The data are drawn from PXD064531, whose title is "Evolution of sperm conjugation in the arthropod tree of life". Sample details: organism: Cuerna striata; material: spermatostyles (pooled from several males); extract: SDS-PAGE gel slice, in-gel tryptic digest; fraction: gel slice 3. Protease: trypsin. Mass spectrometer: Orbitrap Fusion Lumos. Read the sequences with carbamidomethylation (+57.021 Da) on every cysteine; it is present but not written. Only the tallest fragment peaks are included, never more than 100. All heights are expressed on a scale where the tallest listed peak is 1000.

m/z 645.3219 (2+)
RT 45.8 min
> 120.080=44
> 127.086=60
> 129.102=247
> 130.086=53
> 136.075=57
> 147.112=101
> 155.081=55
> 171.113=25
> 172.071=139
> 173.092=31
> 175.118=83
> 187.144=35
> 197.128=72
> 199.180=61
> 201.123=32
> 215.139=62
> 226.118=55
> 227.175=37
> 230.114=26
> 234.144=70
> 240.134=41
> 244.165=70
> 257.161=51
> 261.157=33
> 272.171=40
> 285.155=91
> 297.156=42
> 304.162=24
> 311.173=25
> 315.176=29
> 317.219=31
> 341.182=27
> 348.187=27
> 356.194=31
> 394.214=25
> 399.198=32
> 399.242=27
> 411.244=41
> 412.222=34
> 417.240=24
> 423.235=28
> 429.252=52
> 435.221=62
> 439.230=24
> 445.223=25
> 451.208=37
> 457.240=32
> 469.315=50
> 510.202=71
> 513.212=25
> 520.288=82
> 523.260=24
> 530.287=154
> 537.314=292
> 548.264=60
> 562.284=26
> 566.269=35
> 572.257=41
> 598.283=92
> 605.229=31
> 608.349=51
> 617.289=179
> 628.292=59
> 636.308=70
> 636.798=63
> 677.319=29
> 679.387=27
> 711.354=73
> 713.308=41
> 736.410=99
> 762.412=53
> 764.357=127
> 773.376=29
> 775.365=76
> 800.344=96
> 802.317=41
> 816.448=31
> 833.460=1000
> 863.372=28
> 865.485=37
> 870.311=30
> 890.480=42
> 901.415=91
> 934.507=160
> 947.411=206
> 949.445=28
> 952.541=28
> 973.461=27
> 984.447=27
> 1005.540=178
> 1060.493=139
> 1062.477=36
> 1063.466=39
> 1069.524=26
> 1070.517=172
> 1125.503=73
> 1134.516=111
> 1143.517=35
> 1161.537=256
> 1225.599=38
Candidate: KTLFSDYSNSK
Conf.: firm, 99%
Molecular formula: C57H88N14O20
Theoretical neutral mass: 1288.6299 Da
Error: -0.5 ppm
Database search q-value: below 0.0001
Source protein: Tetratricopeptide repeat protein 29 (g.19467, A0A1B6EWT9)
Observed mass: 1288.629 Da
Stretches of unproven order: none
Peak assignments: imm F at 120.080, y1-H2O at 129.102, y1-NH3 at 130.086, imm Y at 136.075, y1 at 147.112, y2 at 234.144, y3 at 348.187, y4 at 435.221, y5 at 598.283, y6 at 713.308, y7 at 800.344, y8 at 947.411, y9 at 1060.493, y10 at 1161.537